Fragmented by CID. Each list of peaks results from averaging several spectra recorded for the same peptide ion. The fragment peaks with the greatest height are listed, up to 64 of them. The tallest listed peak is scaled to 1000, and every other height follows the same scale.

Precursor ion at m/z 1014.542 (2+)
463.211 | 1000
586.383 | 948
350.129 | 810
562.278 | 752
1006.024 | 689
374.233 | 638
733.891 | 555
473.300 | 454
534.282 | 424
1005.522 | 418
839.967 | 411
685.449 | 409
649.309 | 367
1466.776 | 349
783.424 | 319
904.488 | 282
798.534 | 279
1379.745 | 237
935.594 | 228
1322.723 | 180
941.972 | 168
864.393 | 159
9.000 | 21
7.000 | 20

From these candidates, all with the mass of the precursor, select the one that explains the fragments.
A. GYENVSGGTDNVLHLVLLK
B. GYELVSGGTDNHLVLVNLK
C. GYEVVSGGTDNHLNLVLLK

Best fit: B
Matches among the b and y ions: 3 for A, 18 for B and 3 for C.

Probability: 99%
Peak assignments: b3 at 350.129; y3 at 374.233; b4 at 463.211; y4 at 473.300; a5 at 534.282; b5 at 562.278; y5 at 586.383; b6 at 649.309; y6 at 685.449; y14^2 at 733.891; y15^2 at 783.424; y7 at 798.534; y16^2 at 839.967; b9 at 864.393; y17^2 at 904.488; y8 at 935.594; p-H2O^2 at 1005.522; p-NH3^2 at 1006.024; y12 at 1322.723; y13 at 1379.745; y14 at 1466.776